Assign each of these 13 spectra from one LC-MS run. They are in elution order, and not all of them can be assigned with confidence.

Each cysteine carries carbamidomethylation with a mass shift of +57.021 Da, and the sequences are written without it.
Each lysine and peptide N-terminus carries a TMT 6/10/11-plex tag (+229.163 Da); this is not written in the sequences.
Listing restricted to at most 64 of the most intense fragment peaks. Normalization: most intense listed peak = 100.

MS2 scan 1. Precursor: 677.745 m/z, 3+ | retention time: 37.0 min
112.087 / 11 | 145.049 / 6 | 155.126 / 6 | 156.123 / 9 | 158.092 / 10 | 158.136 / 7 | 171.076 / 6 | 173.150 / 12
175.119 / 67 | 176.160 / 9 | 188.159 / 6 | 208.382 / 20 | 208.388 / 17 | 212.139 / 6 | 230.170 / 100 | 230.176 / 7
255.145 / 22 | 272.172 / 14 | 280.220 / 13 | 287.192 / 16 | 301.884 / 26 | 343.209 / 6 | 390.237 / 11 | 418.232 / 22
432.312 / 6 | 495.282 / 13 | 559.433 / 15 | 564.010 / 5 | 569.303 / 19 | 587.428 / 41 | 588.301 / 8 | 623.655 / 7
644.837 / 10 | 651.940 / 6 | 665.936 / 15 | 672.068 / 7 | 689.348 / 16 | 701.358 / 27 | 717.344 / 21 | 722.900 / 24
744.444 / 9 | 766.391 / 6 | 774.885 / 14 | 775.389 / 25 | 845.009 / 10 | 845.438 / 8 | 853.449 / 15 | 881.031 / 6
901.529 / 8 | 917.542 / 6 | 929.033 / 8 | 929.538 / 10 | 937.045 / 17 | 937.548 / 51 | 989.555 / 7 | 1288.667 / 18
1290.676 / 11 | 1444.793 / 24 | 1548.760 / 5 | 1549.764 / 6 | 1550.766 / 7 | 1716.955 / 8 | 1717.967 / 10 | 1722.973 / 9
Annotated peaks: y1 +R (175.119); y2 +P (272.172); y3 +A (343.209); y7 (701.358); y12 (1444.793); y12(2+) (722.900); b1 +K (587.428); b6(2+) (665.936); b10(2+) (845.009); y1-17 (158.092); y2-17 (255.145); a1 (559.433); prec-17(3+) (672.068); internal-PTSTK (744.444); imm. R-17 (112.087); cleaved tag (230.170)
Proposed peptide: KPTSTKPSSSAPR, probable
Share of listed intensity explained: 41% | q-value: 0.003 | Protein's organism: Mus musculus | Measured neutral mass: 2030.213 Da

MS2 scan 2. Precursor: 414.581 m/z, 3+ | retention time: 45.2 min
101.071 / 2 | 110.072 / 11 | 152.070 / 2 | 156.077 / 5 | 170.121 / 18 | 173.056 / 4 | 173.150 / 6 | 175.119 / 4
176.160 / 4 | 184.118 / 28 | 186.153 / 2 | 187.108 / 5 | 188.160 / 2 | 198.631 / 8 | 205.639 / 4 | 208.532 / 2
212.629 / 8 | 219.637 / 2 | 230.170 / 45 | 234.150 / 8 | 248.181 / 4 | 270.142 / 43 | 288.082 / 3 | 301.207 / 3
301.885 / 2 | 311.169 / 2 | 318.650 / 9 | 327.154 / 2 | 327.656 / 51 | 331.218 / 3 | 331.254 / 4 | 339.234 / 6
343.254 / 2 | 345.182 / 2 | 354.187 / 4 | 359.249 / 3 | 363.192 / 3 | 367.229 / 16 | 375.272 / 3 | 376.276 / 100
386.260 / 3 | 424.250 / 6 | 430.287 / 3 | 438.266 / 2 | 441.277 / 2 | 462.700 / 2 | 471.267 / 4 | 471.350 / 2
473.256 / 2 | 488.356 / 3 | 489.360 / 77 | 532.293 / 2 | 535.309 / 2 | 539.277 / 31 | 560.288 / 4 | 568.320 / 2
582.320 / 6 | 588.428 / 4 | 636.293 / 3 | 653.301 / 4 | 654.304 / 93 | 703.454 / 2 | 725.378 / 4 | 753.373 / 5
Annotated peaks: y1 +K (376.276); y2 +L (489.360); y3 +V (588.428); y4 +D (703.454); b1 +H (367.229); b1(2+) (184.118); b2 +G (424.250); b2(2+) (212.629); b3 +D (539.277); b3(2+) (270.142); b4 +D (654.304); b4(2+) (327.656); b5 +V (753.373); y1-17 (359.249); y2-18 (471.350); b4-18 (636.293); b4-18(2+) (318.650); a1 (339.234); a5 (725.378); internal-GD (173.056); internal-GDD (288.082); imm. H (110.072); cleaved tag (230.170)
Proposed peptide: HGDDVLK, secure
Share of listed intensity explained: 79% | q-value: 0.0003 | Protein's organism: Mus musculus | Measured neutral mass: 1240.721 Da

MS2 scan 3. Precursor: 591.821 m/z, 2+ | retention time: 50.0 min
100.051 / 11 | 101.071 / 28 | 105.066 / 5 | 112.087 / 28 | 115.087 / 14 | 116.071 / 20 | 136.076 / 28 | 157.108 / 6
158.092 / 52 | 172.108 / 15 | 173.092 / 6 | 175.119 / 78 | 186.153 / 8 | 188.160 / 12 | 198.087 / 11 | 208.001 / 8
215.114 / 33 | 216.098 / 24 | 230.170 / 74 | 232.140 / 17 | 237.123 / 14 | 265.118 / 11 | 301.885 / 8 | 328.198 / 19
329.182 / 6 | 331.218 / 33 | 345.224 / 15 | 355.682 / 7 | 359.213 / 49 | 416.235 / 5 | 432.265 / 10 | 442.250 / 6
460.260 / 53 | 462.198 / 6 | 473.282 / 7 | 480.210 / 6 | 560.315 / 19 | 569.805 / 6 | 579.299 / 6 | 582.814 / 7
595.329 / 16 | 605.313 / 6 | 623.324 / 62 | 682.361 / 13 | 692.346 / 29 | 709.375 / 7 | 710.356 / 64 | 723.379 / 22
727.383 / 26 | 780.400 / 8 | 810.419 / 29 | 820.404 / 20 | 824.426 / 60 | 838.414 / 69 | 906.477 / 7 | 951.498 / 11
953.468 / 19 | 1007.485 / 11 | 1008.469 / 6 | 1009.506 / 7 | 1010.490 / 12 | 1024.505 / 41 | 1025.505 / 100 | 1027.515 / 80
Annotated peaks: y1 +R (175.119); y2 +G (232.140); y3 +L (345.224); y4 +Q (473.282); y5 +S (560.315); y6 +Y (723.379); y7 +T (824.426); b1 +E (359.213); b2 +T (460.260); b3 +Y (623.324); b4 +S (710.356); b5 +Q (838.414); b6 +L (951.498); y1-18 (157.108); y1-17 (158.092); y2-17 (215.114); y3-17 (328.198); b2-18 (442.250); b3-18 (605.313); b4-18 (692.346); b5-18 (820.404); a1 (331.218); a2 (432.265); a3 (595.329); a4 (682.361); a5 (810.419); prec-18(2+) (582.814); internal-SQ-18 (198.087); internal-SQ (216.098); internal-TY-28 (237.123); internal-TY (265.118); internal-SQL (329.182); internal-TYSQ (480.210); imm. Q (101.071); imm. R-17 (112.087); imm. Y (136.076); cleaved tag (230.170)
Proposed peptide: ETYSQLGR, secure
Share of listed intensity explained: 69% | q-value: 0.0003 | Protein's organism: Mus musculus | Measured neutral mass: 1181.627 Da

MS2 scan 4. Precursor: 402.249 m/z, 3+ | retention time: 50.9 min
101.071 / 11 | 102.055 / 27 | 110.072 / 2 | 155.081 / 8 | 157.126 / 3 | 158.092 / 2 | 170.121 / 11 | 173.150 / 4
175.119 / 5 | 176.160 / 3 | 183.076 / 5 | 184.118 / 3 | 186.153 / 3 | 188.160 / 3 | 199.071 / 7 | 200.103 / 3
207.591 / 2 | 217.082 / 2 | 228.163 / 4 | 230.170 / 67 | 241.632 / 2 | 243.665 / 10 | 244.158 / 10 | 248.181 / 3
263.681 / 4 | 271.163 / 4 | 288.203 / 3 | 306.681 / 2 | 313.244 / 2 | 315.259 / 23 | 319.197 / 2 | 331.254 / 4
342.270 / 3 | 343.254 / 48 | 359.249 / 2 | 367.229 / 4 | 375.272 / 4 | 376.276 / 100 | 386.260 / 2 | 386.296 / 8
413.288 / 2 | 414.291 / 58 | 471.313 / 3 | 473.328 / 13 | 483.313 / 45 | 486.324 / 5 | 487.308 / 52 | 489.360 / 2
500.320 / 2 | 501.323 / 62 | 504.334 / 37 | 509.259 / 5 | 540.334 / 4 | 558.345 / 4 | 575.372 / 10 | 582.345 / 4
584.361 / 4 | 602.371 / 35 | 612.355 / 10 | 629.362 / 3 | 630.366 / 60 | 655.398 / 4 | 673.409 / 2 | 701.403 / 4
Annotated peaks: y1 +K (376.276); y2 +Q (504.334); y3 +A (575.372); b1 +I (343.254); b2 +A (414.291); b3 +S (501.323); b4 +E (630.366); b5 +A (701.403); y1-17 (359.249); y2-18 (486.324); y2-17 (487.308); y2-17(2+) (244.158); y3-17 (558.345); b3-18 (483.313); b4-18 (612.355); a1 (315.259); a2 (386.296); a3 (473.328); a4 (602.371); a5 (673.409); internal-SE-18 (199.071); internal-AQ (200.103); internal-SE (217.082); imm. Q (101.071); imm. E (102.055); cleaved tag (230.170)
Proposed peptide: IASEAQK, favoured or LASEAQK, outside chance
The sequence fits with Ile and with Leu.
Measured neutral mass: 1203.725 Da

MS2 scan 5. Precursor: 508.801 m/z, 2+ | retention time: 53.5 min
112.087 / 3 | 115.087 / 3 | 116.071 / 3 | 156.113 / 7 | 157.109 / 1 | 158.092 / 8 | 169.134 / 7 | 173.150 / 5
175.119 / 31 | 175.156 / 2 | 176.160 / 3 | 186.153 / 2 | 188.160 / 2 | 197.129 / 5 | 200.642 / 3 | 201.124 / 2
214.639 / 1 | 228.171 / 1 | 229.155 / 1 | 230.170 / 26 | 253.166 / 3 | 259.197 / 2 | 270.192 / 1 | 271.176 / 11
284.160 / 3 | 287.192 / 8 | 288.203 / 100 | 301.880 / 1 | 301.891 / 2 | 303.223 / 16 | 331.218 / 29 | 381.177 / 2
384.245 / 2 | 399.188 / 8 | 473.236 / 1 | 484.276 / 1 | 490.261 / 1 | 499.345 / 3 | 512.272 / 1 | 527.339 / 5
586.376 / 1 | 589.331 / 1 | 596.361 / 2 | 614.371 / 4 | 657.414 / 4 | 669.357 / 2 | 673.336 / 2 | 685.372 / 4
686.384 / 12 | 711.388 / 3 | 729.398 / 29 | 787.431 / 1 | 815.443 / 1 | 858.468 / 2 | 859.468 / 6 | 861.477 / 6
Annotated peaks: y1 +R (175.119); y2 +L (288.203); y4 +SD (490.261); y5 +V (589.331); y6 +P (686.384); b1 +T (331.218); b3 +PV (527.339); b4 +S (614.371); b5 +D (729.398); y1-18 (157.109); y1-17 (158.092); y2-18 (270.192); y2-17 (271.176); y4-17 (473.236); y6-17 (669.357); b4-18 (596.361); b5-18 (711.388); a1 (303.223); a3 (499.345); a4 (586.376); internal-PV-28 (169.134); internal-PV (197.129); internal-PVS (284.160); internal-PVSD (399.188); internal-PVSDL (512.272); imm. R-17 (112.087); cleaved tag (230.170)
Proposed peptide: TPVSDLR, secure
Share of listed intensity explained: 79% | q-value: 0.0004 | Protein's organism: Mus musculus | Measured neutral mass: 1015.587 Da

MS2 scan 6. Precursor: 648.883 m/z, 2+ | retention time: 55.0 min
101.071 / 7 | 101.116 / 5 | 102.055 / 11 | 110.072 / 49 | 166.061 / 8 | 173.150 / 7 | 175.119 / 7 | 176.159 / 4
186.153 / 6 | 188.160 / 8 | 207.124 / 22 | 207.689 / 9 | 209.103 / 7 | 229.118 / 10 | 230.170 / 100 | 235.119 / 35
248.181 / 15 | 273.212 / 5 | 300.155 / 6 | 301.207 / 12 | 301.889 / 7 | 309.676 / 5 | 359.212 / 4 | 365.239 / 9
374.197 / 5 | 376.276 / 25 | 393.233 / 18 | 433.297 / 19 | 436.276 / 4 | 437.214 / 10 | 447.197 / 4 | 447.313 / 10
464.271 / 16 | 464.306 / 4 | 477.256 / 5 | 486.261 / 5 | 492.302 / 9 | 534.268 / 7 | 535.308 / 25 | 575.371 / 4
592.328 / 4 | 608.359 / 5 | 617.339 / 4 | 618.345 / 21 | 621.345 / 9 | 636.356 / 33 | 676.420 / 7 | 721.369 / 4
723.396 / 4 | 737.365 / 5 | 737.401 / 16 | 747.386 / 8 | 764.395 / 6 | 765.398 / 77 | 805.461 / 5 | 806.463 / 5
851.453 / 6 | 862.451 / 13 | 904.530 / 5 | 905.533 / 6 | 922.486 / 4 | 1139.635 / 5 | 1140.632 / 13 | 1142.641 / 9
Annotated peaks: y1 +K (376.276); y2 +A (447.313); y3 +Q (575.371); y4 +T (676.420); y5 +E (805.461); y6 +V (904.530); b1 +Y (393.233); b2 +V (492.302); b3 +E (621.345); a1 (365.239); a2 (464.306); imm. Q (101.071); imm. E (102.055); cleaved tag (230.170); y5 13C (806.463)
Proposed peptide: YVETQAK, probable
Share of listed intensity explained: 28% | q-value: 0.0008 | Protein's organism: Mus musculus | Measured neutral mass: 1295.751 Da

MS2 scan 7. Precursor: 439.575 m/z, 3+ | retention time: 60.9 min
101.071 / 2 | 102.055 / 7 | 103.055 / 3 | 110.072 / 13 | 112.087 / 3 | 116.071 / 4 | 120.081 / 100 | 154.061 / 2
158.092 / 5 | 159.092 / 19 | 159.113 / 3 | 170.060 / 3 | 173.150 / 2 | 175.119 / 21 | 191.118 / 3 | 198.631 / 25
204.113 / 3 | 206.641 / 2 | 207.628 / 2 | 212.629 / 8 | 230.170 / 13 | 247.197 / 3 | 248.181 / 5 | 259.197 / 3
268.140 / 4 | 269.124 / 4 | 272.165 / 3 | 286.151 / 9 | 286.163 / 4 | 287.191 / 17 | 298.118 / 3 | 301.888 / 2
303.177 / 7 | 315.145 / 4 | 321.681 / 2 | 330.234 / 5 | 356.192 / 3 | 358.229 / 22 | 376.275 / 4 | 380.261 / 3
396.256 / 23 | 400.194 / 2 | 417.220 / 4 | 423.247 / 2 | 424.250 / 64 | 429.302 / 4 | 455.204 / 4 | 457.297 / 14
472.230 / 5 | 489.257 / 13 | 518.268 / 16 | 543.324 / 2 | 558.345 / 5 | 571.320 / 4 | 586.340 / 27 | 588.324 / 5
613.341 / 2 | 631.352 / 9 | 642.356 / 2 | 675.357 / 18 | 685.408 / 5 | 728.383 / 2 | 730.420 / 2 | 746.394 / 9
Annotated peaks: y1 +R (175.119); y2 +Q (303.177); y3 +W (489.257); y4 +V (588.324); y5 +S (675.357); y6 +A (746.394); b1 +G (287.191); b2 +H (424.250); b2(2+) (212.629); b3 +F (571.320); b3(2+) (286.163); b4 +A (642.356); b4(2+) (321.681); y1-17 (158.092); y2-17 (286.151); y3-17 (472.230); y6-18 (728.383); b5-18(2+) (356.192); a1 (259.197); a2 (396.256); a3 (543.324); internal-WQ (315.145); imm. Q (101.071); imm. H (110.072); imm. R-17 (112.087); imm. F (120.081); imm. W (159.092); cleaved tag (230.170)
Proposed peptide: GHFASVWQR, secure
Share of listed intensity explained: 64% | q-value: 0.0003 | Protein's organism: Mus musculus | Measured neutral mass: 1315.703 Da
Probable second peptide in the scan: QVEVLTNQR (3+, m/z 439.26): y3 (417.220); b2 (457.297); y4 (518.268); b3 (586.340); y5 (631.352); b4 (685.408); y6 (730.420)

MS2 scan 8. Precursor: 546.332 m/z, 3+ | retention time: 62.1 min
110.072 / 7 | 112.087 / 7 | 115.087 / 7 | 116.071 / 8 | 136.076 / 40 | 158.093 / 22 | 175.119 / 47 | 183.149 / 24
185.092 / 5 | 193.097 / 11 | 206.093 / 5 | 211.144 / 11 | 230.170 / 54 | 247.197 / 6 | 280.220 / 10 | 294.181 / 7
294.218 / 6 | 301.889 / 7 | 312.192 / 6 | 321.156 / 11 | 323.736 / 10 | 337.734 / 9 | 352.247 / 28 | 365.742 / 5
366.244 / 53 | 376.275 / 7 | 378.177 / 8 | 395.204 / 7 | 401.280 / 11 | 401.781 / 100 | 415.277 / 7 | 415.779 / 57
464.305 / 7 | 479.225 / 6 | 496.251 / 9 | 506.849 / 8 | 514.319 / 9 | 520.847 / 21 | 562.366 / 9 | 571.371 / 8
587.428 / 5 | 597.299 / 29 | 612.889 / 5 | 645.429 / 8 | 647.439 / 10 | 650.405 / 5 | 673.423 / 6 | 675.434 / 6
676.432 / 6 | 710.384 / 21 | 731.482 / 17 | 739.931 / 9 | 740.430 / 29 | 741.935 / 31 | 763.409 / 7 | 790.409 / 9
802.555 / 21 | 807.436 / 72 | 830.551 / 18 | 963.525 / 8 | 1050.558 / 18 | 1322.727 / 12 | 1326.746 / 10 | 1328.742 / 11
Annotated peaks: y1 +R (175.119); y3 +GY (395.204); y4 +T (496.251); y5 +T (597.299); y6 +L (710.384); y7 +P (807.436); y9 +GV (963.525); y10 +S (1050.558); b1 +K (587.428); b1(2+) (294.218); b2(2+) +S (337.734); b3 +G (731.482); b3(2+) (366.244); b4 +V (830.551); b4(2+) (415.779); b5(2+) +P (464.305); b6(2+) +L (520.847); b7(2+) +T (571.371); b9(2+) +TG (650.405); y1-17 (158.093); y2-17 (321.156); y3-17 (378.177); y4-17 (479.225); y7-17 (790.409); b7-18(2+) (562.366); b8-18(2+) (612.889); a4 (802.555); internal-PL-28 (183.149); internal-PL (211.144); internal-PLT-18 (294.181); internal-PLT (312.192); imm. R-17 (112.087); imm. Y (136.076); cleaved tag (230.170)
Proposed peptide: KSGVPLTTGYR, secure
Share of listed intensity explained: 62% | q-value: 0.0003 | Protein's organism: Mus musculus | Measured neutral mass: 1635.974 Da

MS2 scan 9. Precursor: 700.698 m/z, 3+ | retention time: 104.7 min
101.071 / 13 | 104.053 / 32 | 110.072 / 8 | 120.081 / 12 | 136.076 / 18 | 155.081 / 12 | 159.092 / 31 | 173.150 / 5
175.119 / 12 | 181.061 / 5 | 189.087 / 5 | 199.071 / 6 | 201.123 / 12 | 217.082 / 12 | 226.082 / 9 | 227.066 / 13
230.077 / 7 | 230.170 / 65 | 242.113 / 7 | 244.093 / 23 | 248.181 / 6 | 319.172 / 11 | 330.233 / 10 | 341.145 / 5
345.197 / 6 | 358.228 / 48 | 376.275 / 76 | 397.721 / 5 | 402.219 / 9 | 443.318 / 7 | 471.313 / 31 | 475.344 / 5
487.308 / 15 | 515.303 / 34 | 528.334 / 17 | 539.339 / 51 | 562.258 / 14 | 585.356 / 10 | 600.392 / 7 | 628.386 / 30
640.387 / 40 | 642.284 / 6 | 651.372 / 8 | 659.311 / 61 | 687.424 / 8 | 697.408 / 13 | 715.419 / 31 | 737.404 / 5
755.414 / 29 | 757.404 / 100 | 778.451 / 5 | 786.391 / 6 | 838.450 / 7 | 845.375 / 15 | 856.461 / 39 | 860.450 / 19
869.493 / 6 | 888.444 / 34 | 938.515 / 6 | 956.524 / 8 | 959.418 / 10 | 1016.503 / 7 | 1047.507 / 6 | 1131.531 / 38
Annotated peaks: y1 +K (376.275); y2 +Y (539.339); y3 +T (640.387); y4 +D (755.414); y5 +T (856.461); b1 +Q (358.228); b2 +I (471.313); b3 +G (528.334); b4 +G (585.356); b6 +DG (757.404); b7 +M (888.444); b8 +Q (1016.503); b9 +D (1131.531); y4-18 (737.404); y5-18 (838.450); a1 (330.233); a2 (443.318); a7 (860.450); internal-TD-28 (189.087); internal-TD-18 (199.071); internal-TD (217.082); internal-GGD (230.077); internal-QD (244.093); imm. Q (101.071); imm. M (104.053); imm. Y (136.076); cleaved tag (230.170)
Proposed peptide: QIGGDGMQDITDTYK, secure
Share of listed intensity explained: 62% | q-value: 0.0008 | Protein's organism: Mus musculus | Measured neutral mass: 2099.072 Da

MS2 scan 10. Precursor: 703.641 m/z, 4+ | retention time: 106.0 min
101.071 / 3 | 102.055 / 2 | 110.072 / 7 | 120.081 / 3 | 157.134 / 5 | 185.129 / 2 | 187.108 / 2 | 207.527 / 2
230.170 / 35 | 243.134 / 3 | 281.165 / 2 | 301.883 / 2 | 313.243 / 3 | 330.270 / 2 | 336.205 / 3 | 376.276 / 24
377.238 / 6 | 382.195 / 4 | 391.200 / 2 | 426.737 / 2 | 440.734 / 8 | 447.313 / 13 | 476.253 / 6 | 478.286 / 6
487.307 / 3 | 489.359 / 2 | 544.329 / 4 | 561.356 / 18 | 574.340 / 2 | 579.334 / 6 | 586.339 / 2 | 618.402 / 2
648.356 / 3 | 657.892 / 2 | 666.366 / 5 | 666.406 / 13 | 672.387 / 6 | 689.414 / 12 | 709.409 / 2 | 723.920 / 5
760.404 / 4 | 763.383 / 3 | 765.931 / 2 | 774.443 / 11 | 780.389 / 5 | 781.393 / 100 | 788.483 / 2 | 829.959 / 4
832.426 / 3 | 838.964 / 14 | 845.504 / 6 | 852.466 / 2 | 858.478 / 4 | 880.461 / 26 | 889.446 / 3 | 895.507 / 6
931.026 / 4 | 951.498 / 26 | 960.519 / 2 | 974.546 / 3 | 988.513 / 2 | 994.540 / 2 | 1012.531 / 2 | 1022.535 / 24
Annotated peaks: y1 +K (376.276); y2 +A (447.313); y3 +N (561.356); y4 +Q (689.414); y5 +V (788.483); y6 +G (845.504); y7 +E (974.546); y8(2+) +K (666.406); y9(2+) +D (723.920); y10(2+) +T (774.443); y11(2+) +E (838.964); y12(2+) +I (895.507); y13(2+) +A (931.026); b1 +F (377.238); b2 +T (478.286); b3 +T (579.334); b4 +S (666.366); b5 +D (781.393); b6 +V (880.461); b7 +A (951.498); b8 +A (1022.535); b15(2+) (1012.531); y3-17 (544.329); y4-17 (672.387); y8-17(2+) (657.892); y10-17(2+) (765.931); y11-18(2+) (829.959); b4-18 (648.356); b5-18 (763.383); a6 (852.466); a8 (994.540); internal-AI-28 (157.134); internal-AI (185.129); internal-IE (243.134); internal-KE (487.307); internal-TDK (574.340); imm. Q (101.071); imm. E (102.055); imm. F (120.081); cleaved tag (230.170)
Proposed peptide: FTTSDVAAIETDKEGVQNAK, secure
Share of listed intensity explained: 85% | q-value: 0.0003 | Protein's organism: Mus musculus | Measured neutral mass: 2810.535 Da

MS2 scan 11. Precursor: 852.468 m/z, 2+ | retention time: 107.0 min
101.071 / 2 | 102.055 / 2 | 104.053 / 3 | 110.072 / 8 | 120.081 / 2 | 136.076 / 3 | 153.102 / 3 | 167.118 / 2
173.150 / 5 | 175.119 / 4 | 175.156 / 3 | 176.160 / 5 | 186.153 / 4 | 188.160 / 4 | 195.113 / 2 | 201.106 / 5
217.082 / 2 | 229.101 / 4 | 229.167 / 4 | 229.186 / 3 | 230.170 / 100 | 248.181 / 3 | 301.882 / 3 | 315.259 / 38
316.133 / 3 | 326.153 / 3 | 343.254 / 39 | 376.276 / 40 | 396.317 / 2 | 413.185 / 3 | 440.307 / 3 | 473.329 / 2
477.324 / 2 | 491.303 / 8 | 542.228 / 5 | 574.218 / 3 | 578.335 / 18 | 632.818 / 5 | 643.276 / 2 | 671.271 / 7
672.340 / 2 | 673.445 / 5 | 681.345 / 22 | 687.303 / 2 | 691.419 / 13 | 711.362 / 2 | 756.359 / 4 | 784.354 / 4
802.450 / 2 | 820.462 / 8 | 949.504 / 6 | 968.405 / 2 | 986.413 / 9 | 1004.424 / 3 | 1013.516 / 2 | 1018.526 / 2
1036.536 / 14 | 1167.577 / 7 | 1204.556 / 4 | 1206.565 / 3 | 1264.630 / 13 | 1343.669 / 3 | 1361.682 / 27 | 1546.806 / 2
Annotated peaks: y1 +K (376.276); y2 +D (491.303); y3 +S (578.335); y4 +L (691.419); y5 +E (820.462); y6 +E (949.504); y7 +S (1036.536); y8 +M (1167.577); y9 +P (1264.630); y9(2+) (632.818); y10 +P (1361.682); y10(2+) (681.345); b1 +L (343.254); b2 +P (440.307); b7 (1013.516); y5-18 (802.450); y7-18 (1018.526); y10-18 (1343.669); y10-18(2+) (672.340); a1 (315.259); internal-PP-28 (167.118); internal-PP (195.113); internal-PM-28 (201.106); internal-SE (217.082); internal-PM (229.101); internal-PMS (316.133); internal-PPM (326.153); internal-PPMS (413.185); internal-PPMSE (542.228); internal-PMSEE (574.218); internal-PPMSEE (671.271); internal-PMSEEL (687.303); imm. E (102.055); imm. M (104.053); cleaved tag (230.170)
Proposed peptide: LPPMSEELSDK, secure
Share of listed intensity explained: 81% | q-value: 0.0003 | Protein's organism: Mus musculus | Measured neutral mass: 1702.921 Da

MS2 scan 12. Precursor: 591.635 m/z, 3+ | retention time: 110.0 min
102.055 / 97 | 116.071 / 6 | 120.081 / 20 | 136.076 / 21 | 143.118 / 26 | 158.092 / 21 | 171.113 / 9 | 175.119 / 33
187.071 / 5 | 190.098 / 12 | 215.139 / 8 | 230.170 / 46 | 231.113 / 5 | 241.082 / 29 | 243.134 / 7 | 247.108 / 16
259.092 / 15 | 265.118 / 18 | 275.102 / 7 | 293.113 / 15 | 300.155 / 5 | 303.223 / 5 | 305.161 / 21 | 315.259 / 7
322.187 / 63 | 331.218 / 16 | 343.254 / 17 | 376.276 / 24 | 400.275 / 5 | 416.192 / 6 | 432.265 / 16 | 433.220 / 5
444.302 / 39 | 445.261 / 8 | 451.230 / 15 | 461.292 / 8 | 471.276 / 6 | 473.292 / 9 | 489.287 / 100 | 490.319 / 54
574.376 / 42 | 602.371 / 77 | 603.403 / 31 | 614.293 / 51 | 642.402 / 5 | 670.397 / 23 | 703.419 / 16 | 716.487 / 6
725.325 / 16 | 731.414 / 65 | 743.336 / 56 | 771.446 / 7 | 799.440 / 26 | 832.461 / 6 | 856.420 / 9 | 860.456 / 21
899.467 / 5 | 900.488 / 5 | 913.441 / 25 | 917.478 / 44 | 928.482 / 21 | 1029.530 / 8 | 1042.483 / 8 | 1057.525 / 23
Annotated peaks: y1 +R (175.119); y2 +F (322.187); y3 +E (451.230); y4 +Y (614.293); y5 +E (743.336); y6 +I (856.420); y7 +G (913.441); y8 +E (1042.483); b1 +T (331.218); b2 +T (432.265); b3 +G (489.287); b4 +L (602.371); b5 +E (731.414); b6 +E (860.456); b7 +G (917.478); y1-17 (158.092); y2-17 (305.161); y3-18 (433.220); y5-18 (725.325); b3-18 (471.276); b7-18 (899.467); a1 (303.223); a3 (461.292); a4 (574.376); a5 (703.419); a6 (832.461); internal-GL-28 (143.118); internal-GL (171.113); internal-EG (187.071); internal-LE-28 (215.139); internal-EE-18 (241.082); internal-LE (243.134); internal-EE (259.092); internal-EY-28 (265.118); internal-EY-18 (275.102); internal-EY (293.113); internal-GLE (300.155); imm. E (102.055); imm. F (120.081); imm. Y (136.076); cleaved tag (230.170)
Proposed peptide: TTGLEEGIEYEFR, secure
Share of listed intensity explained: 75% | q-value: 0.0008 | Protein's organism: Mus musculus | Measured neutral mass: 1771.883 Da

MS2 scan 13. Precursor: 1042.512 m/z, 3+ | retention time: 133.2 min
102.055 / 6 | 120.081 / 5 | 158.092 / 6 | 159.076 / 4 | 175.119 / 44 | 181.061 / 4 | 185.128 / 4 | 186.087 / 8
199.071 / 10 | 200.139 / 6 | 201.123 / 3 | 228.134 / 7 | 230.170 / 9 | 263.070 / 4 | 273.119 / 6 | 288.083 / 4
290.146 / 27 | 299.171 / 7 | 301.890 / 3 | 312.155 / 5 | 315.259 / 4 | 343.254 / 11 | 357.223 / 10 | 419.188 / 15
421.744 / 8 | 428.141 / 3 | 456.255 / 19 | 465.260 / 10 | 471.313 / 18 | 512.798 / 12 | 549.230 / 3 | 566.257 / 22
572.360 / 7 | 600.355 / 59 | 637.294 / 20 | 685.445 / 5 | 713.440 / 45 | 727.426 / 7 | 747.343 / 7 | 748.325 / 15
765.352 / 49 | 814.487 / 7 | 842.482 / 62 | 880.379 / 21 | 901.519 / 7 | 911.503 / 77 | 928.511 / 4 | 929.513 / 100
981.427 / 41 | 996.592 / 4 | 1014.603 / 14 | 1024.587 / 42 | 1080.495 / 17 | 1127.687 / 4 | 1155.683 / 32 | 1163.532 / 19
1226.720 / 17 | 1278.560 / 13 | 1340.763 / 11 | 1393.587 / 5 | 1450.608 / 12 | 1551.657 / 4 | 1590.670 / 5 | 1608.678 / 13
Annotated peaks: y1 +R (175.119); y2 +D (290.146); y3 +E (419.188); y4 +F (566.257); y5 +A (637.294); y6 +Q (765.352); y7 +D (880.379); y8 +T (981.427); y9 +V (1080.495); b1 +L (343.254); b2 +Q (471.313); b3 +E (600.355); b4 +L (713.440); b5 +E (842.482); b6 +S (929.513); b8 +LI (1155.683); b9 +A (1226.720); b10 +N (1340.763); y1-17 (158.092); y2-17 (273.119); y4-17 (549.230); y6-18 (747.343); y6-17 (748.325); y10-64 (1163.532); y11-64 (1278.560); y12-64 (1393.587); y13-64 (1450.608); y14-64 (1551.657); y15-64 (1608.678); b6-18 (911.503); b7-18 (1024.587); a1 (315.259); a3 (572.360); a4 (685.445); a5 (814.487); a6 (901.519); a8 (1127.687); internal-GT (159.076); internal-IA (185.128); internal-AN (186.087); internal-NL-28 (200.139); internal-SL (201.123); internal-NL (228.134); internal-DM[Oxidation] (263.070); internal-GDD (288.083); internal-IAN (299.171); imm. E (102.055); imm. F (120.081); cleaved tag (230.170)
Proposed peptide: LQELESLIANLGTGDDM[Oxidation]VTDQAFEDR, secure
Share of listed intensity explained: 89% | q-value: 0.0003 | Protein's organism: Mus musculus | Measured neutral mass: 3124.514 Da

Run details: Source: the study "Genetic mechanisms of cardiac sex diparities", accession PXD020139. Sample: Mus musculus. Sample conditions: material: heart; mixed conditions: sexes and strains or genotypes in one TMT set; fraction: 3. Cleavage enzyme: trypsin. Data were collected with HCD fragmentation on Q Exactive HF.